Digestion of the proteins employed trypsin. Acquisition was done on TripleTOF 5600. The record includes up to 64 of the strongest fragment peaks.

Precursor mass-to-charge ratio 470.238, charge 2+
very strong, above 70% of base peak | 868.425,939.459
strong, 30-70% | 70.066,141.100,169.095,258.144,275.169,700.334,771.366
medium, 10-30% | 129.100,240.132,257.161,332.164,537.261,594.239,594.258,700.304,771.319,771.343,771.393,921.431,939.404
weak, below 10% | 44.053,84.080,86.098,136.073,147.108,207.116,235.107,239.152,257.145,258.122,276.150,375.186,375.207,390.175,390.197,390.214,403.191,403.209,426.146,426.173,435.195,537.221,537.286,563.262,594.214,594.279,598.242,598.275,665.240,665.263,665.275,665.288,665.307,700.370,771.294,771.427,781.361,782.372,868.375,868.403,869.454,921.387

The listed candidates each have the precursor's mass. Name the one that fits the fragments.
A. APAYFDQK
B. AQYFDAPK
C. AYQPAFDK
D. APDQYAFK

The peptide is APAYFDQK (A).

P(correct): 99%
Assigned peaks: P immonium (70.07), K-NH3 immonium (84.08), y1-H2O (129.10), Y immonium (136.07), a2 (141.10), y1 (147.11), b2 (169.10), int AY (235.11), b3 (240.13), y2-H2O (257.16), y2-NH3 (258.14), y2 (275.17), y3 (390.20), b4 (403.19), y4 (537.26), int PAYFD (594.26), b6 (665.29), y5 (700.33), y6 (771.37), y7 (868.43), prec (939.46)